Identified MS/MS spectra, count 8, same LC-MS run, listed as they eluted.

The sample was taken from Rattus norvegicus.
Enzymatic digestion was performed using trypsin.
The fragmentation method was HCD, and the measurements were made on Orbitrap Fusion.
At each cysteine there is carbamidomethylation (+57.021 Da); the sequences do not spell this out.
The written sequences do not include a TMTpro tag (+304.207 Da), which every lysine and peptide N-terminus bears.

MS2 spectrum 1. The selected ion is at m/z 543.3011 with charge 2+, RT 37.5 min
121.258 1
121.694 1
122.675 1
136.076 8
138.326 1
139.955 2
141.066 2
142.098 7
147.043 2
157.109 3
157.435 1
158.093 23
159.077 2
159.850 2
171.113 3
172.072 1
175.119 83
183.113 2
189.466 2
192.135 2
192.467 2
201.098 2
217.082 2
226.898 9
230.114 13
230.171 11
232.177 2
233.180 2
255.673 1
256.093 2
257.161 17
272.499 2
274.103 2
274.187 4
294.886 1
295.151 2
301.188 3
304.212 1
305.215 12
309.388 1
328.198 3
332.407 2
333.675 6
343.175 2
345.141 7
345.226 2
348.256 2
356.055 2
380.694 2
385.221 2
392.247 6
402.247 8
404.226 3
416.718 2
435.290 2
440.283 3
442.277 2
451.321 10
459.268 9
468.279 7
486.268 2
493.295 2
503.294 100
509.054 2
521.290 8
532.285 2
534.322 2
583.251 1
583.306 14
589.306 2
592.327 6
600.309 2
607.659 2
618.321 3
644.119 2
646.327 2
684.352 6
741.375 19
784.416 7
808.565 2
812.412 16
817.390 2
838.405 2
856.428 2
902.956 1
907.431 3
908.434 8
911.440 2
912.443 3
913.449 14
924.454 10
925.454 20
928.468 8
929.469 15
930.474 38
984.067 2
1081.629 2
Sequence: YDTGAVR - very high, 99%
Peak annotations: y1 175.119 | y2 274.187 | y3 345.226 | y4 402.247 | y5 503.294 | y6 618.321 | b1 468.279 | b2 583.306 | b3 684.352 | b4 741.375 | b5 812.412 | y1-H2O 157.109 | y1-NH3 158.093 | y2-NH3 257.161 | y3-NH3 328.198 | y4-NH3 385.221 | y5-NH3 486.268 | y6-H2O 600.309 | a1 440.283 | a5 784.416 | internal-TG-H2O 141.066 | internal-TG 159.077 | internal-AV 171.113 | internal-DT 217.082 | internal-TGA 230.114 | internal-DTG-H2O 256.093 | internal-DTG 274.103 | internal-DTGA 345.141 | imm(Y) 136.076 | tag ion 305.215

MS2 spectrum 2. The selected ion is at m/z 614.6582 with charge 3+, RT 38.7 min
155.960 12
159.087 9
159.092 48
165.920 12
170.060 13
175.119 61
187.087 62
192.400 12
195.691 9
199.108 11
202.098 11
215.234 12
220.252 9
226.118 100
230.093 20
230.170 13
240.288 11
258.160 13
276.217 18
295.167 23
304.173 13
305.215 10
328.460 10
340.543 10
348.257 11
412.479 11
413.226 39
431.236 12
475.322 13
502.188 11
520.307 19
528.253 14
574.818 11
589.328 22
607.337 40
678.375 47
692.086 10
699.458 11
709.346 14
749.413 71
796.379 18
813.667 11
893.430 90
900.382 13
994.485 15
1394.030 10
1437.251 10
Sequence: SQSAAVTPSSTTSSAR - very high, 99%
Peak annotations: y1 175.119 | y7 709.346 | y8 796.379 | y9 893.430 | y10 994.485 | b2 520.307 | b3 607.337 | b4 678.375 | b5 749.413 | y4-NH3++ 202.098 | b3-H2O 589.328 | tag ion 305.215

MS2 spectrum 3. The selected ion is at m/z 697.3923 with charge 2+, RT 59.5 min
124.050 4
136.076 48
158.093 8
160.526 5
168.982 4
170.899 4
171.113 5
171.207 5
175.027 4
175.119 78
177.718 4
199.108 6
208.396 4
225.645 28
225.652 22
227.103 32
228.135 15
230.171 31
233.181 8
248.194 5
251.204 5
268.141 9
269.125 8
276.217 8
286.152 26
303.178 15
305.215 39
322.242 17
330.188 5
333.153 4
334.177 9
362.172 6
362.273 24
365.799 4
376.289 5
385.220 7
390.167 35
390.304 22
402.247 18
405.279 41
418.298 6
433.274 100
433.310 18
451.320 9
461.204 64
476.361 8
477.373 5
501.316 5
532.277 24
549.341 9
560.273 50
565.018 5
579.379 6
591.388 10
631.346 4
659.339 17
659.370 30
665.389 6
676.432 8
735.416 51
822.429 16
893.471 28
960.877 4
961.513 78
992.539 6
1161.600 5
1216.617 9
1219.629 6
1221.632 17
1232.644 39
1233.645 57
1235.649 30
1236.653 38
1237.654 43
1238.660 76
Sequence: QPEYAVVQR - very high, 99%
Peak annotations: y1 175.119 | y2 303.178 | y3 402.247 | y4 501.316 | y6 735.416 | y8 961.513 | b1 433.274 | b3 659.370 | b4 822.429 | b5 893.471 | b6 992.539 | y1-NH3 158.093 | y2-NH3 286.152 | y3-NH3 385.220 | a1 405.279 | internal-YAV 334.177 | internal-PEY 390.167 | internal-PEYA 461.204 | internal-PEYAV 560.273 | internal-PEYAVV 659.339 | imm(Y) 136.076 | tag ion 305.215

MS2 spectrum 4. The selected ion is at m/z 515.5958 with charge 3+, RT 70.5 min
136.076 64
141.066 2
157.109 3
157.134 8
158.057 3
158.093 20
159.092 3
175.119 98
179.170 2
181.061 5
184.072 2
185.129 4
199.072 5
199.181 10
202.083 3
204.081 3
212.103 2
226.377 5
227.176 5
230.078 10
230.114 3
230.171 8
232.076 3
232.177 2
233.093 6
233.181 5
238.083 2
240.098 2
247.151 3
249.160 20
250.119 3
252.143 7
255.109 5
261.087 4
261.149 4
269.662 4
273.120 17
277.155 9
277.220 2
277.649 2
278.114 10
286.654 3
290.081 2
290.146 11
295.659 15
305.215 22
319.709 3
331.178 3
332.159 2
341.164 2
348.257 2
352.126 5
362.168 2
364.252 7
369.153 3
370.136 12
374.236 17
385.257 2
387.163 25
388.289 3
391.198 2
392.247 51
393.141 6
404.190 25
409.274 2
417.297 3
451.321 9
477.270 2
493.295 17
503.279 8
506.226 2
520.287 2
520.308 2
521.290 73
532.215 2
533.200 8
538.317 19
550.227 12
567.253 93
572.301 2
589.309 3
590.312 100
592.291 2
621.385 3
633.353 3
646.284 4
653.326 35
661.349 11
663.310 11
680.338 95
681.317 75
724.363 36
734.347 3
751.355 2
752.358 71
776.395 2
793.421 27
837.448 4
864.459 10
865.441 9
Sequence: SECAILYNDR - very high, 99%
Peak annotations: y1 175.119 | y2 290.146 | y3 404.190 | y4 567.253 | y5 680.338 | y6 793.421 | y7 864.459 | b1 392.247 | b2 521.290 | b3 681.317 | b4 752.358 | b5 865.441 | y1-H2O 157.109 | y1-NH3 158.093 | y2-NH3 273.120 | y3-NH3 387.163 | y4-NH3 550.227 | y5-NH3++ 332.159 | y6-NH3 776.395 | b2-H2O 503.279 | b3-H2O 663.310 | b4-H2O 734.347 | a1 364.252 | a2 493.295 | a3 653.326 | a4 724.363 | a5 837.448 | internal-AI-CO 157.134 | internal-AI 185.129 | internal-IL-CO 199.181 | internal-ND-CO 202.083 | internal-CA-CO 204.081 | internal-IL 227.176 | internal-ND 230.078 | internal-CA 232.076 | internal-LY-CO 249.160 | internal-YN-CO 250.119 | internal-LY 277.155 | internal-YN 278.114 | internal-EC 290.081 | internal-LYN 391.198 | internal-YND 393.141 | internal-LYND 506.226 | imm(Y) 136.076 | tag ion 305.215

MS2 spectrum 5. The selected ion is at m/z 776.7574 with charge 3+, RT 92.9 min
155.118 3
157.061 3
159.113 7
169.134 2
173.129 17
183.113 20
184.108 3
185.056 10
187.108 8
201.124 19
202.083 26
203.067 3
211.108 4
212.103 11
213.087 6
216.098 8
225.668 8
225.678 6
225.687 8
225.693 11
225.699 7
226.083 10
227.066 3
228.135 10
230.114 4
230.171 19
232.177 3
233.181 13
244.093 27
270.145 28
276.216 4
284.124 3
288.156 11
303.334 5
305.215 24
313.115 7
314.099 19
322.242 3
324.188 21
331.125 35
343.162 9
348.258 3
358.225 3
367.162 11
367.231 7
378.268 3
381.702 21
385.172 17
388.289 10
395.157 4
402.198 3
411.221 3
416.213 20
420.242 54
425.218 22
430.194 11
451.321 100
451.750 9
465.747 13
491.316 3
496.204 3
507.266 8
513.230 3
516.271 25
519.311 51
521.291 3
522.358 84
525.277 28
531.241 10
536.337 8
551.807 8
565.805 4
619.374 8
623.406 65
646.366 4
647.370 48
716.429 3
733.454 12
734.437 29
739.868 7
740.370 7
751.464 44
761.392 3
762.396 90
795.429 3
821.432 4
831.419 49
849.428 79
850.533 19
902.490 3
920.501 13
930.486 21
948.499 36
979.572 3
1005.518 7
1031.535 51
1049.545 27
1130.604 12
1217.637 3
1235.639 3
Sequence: DVQDSVTVSNEVQTAK - very high, 99%
Peak annotations: y1 451.321 | y2 522.358 | y3 623.406 | y4 751.464 | y5 850.533 | y6 979.572 | b1 420.242 | b2 519.311 | b3 647.370 | b4 762.396 | b5 849.428 | b6 948.499 | b7 1049.545 | b9 1235.639 | y4-H2O 733.454 | y4-NH3 734.437 | y4-H2O++ 367.231 | b5-H2O 831.419 | b6-H2O 930.486 | b7-H2O 1031.535 | b8-H2O 1130.604 | b9-H2O 1217.637 | a2 491.316 | a3 619.374 | a5 821.432 | a6 920.501 | internal-SV-CO 159.113 | internal-VT-CO 173.129 | internal-VT-H2O 183.113 | internal-DS-H2O 185.056 | internal-SV 187.108 | internal-VT 201.124 | internal-SN 202.083 | internal-DS 203.067 | internal-QT-H2O 212.103 | internal-QD-CO 216.098 | internal-VQ 228.135 | internal-QT 230.114 | internal-QD 244.093 | internal-SVT-H2O 270.145 | internal-SVT 288.156 | internal-QDS-H2O 313.115 | internal-QDS 331.125 | internal-VQD 343.162 | internal-TVSN 402.198 | internal-VQDS 430.194 | tag ion 305.215

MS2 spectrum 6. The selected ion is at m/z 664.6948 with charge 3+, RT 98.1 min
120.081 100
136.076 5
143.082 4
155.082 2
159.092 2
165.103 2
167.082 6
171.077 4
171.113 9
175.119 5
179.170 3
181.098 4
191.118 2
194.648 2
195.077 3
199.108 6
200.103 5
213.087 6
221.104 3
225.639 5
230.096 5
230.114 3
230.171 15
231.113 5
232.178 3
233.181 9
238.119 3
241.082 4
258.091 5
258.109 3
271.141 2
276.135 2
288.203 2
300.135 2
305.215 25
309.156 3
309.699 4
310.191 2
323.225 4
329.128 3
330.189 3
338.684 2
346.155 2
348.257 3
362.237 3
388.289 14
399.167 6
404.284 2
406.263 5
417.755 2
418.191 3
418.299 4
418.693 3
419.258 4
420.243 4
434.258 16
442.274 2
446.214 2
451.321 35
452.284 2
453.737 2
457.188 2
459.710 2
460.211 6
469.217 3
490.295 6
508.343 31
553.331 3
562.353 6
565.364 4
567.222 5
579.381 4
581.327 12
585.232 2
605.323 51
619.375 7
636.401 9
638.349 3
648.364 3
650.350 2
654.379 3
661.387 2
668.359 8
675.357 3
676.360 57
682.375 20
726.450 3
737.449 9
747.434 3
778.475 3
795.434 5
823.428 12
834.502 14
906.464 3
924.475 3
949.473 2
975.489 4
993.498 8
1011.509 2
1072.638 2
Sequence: GGADAFTSFPTQGK - very high, 99%
Peak annotations: y1 451.321 | y2 508.343 | y3 636.401 | y4 737.449 | y5 834.502 | y5++ 417.755 | b1 362.237 | b2 419.258 | b3 490.295 | b4 605.323 | b5 676.360 | b6 823.428 | b7 924.475 | b8 1011.509 | y3-NH3 619.375 | y3-NH3++ 310.191 | y9-NH3++ 650.350 | b7-H2O 906.464 | b8-H2O 993.498 | a5 648.364 | a6 795.434 | internal-PT-CO 171.113 | internal-PT-H2O 181.098 | internal-PT 199.108 | internal-TQ 230.114 | internal-ADA 258.109 | imm(F) 120.081 | tag ion 305.215

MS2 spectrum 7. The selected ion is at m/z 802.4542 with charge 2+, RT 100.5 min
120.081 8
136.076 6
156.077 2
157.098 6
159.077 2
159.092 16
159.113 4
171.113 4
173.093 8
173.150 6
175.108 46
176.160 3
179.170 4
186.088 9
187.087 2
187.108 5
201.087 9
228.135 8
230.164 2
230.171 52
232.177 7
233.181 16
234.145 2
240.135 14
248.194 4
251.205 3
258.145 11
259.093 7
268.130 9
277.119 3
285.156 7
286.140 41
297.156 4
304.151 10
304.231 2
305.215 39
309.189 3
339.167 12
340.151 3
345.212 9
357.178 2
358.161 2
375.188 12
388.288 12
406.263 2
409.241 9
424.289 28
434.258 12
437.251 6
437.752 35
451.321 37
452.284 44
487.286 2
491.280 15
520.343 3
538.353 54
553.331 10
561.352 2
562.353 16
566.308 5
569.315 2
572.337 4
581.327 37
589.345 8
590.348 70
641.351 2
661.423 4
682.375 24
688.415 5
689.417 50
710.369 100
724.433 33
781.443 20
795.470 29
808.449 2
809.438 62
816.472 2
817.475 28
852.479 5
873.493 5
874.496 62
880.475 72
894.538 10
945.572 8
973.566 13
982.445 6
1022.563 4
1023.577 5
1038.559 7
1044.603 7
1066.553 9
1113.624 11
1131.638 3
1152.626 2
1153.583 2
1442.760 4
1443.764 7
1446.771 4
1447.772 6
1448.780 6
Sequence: FEEVAWSK - very high, 99%
Peak annotations: y1 451.321 | y2 538.353 | y3 724.433 | y4 795.470 | y5 894.538 | y6 1023.577 | y7 1152.626 | b1 452.284 | b2 581.327 | b3 710.369 | b4 809.438 | b5 880.475 | b6 1066.553 | b7 1153.583 | y2-H2O 520.343 | a1 424.289 | a2 553.331 | a3 682.375 | a4 781.443 | a5 852.479 | a6 1038.559 | internal-VA 171.113 | internal-EE 259.093 | internal-EEV-H2O 340.151 | internal-EEV 358.161 | imm(F) 120.081 | imm(W) 159.092 | tag ion 305.215

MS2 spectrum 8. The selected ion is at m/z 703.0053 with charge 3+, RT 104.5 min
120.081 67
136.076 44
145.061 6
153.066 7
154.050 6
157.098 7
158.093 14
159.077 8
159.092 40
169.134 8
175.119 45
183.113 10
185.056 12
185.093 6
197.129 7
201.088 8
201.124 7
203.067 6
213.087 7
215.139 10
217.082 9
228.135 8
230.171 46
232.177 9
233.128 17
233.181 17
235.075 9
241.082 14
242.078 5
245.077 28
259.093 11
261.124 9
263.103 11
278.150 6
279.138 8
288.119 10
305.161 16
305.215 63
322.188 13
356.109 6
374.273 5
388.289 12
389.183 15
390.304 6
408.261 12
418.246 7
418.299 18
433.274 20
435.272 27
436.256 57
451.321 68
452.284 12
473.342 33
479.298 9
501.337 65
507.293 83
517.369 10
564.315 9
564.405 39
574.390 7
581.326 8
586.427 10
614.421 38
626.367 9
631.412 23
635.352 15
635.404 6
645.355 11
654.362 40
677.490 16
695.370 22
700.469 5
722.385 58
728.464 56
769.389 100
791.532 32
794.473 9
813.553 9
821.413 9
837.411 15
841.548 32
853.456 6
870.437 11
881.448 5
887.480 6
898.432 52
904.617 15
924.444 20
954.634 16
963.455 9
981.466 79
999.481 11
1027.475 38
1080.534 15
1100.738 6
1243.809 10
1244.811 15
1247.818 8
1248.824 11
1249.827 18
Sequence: MAFDEEVGSDSAELFR - very high, 99%
Peak annotations: y1 175.119 | y2 322.188 | y3 435.272 | y4 564.315 | y5 635.352 | y6 722.385 | y7 837.411 | y8 924.444 | y9 981.466 | y10 1080.534 | b1 436.256 | b2 507.293 | b3 654.362 | b4 769.389 | b5 898.432 | b6 1027.475 | y1-NH3 158.093 | y2-NH3 305.161 | y3-NH3 418.246 | y9-H2O 963.455 | a1 408.261 | a2 479.298 | a3 626.367 | a5 870.437 | a6 999.481 | internal-SAE 288.119 | imm(F) 120.081 | tag ion 305.215